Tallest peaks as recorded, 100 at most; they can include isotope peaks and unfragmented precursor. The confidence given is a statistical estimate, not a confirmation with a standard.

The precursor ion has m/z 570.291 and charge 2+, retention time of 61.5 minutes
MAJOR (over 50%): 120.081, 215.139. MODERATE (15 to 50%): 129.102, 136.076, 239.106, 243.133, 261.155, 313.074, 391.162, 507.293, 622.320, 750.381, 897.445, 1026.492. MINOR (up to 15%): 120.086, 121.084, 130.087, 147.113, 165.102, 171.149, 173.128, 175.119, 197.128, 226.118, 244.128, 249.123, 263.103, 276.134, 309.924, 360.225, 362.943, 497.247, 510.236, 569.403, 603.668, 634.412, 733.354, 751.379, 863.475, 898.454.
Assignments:
ion	m/z
y1	147.113
y2	261.155
y3	360.225
y4	507.293
y5	622.320
y6	750.381
y7	897.445
y8	1026.492
b2	243.133
y1-H2O	129.102
y1-NH3	130.087
y2-NH3	244.128
y6-NH3	733.354
a2	215.139
internal-DF	263.103
internal-FQ	276.134
internal-FQD	391.162
F immonium	120.081
F immonium+i	121.084
y6+i	751.379
y7+i	898.454
Top candidate: LEFQDFVNK (99%)
Formula: C53H78N12O16; Share of listed intensity explained: 73%; Bonds covered: 8 of 8; Protein match: Dual specificity mitogen-activated protein kinase kinase 1 (MAP2K1, Q02750); Residues: 332-340; Species: Homo sapiens; Measured neutral mass: 1138.567 Da; Order taken from the database: none

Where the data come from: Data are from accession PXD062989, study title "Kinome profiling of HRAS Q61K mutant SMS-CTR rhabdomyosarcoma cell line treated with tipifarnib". The analysed material came from Homo sapiens. Recorded for this sample: strain: SMS-CTR; material: rhabdomyosarcoma cell line; genotype: HRAS Q61K mutant; extract: multiplexed kinase inhibitor bead enrichment. Digestion of the proteins employed trypsin. MS/MS on Q Exactive HF, fragmentation by HCD.